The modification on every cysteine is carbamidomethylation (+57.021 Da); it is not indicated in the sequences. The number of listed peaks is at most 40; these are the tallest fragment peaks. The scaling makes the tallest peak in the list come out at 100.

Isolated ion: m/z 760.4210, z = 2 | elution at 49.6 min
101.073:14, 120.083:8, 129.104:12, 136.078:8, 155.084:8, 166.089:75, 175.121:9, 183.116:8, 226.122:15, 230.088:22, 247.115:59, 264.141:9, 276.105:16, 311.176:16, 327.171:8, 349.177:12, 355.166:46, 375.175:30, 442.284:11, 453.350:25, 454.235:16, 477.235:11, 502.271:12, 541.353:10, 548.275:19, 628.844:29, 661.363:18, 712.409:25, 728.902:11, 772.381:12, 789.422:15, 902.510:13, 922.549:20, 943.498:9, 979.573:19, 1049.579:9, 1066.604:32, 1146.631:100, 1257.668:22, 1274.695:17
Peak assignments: 175.121 [y1] | 502.271 [y4] | 712.409 [y6] | 922.549 [y8] | 979.573 [y9] | 1066.604 [y10] | 155.084 [b2] | 226.122 [b3] | 355.166 [b4] | 454.235 [b5] | 1049.579 [y10-NH3] | 327.171 [a4]
Putative peptide: (+26)-AGAEVSGPIPLPTER
Estimated probability: 0.90
Calculated monoisotopic mass: 1518.8042 Da
Explained intensity: 26%
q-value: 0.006
Protein: Small ribosomal subunit protein uS10 (rpsJ, A0A1D2KGY6)
Taxon: Brochothrix thermosphacta
Neutral mass: 1518.827 Da
Stretches of unproven order: A1-G2, P8-I9, P10-L11, P12-E14

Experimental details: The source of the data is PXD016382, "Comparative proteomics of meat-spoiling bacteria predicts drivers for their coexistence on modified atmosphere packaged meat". Conditions of this sample: material: bacterial cells; medium: meat simulation medium; time: exponential growth phase. Digested with trypsin. The instrument was Q Exactive HF-X, and the fragmentation method was HCD.